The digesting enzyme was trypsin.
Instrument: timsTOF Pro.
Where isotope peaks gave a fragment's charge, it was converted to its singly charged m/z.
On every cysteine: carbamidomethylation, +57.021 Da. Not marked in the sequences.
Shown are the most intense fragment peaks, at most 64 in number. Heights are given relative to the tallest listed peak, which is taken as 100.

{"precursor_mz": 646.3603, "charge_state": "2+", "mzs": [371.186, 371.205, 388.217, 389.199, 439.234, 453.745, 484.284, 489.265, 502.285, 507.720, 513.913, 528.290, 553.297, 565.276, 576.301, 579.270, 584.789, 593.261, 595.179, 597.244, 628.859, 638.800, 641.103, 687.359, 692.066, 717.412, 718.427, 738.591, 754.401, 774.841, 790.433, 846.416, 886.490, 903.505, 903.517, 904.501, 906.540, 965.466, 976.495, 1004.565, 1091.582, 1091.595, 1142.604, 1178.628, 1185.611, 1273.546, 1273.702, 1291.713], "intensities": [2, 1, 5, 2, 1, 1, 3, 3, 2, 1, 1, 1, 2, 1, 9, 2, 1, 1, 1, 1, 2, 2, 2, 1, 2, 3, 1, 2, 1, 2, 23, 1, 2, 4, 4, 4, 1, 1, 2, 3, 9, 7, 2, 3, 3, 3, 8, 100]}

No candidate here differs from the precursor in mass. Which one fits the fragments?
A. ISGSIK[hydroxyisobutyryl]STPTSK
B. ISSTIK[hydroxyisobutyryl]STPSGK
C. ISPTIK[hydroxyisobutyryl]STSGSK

Option B: ISSTIK[hydroxyisobutyryl]STPSGK. The matched b and y ions number 2 for A, 11 for B and 2 for C.

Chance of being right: 90%
Peak annotations:
y4: 388.217
b4: 389.199
b5-18: 484.284
y5: 489.265
b5: 502.285
y6: 576.301
y7: 790.433
b8-18: 886.490
y8: 903.517
b8: 904.501
y9: 1004.565
y10: 1091.595
y11: 1178.628
precursor: 1291.713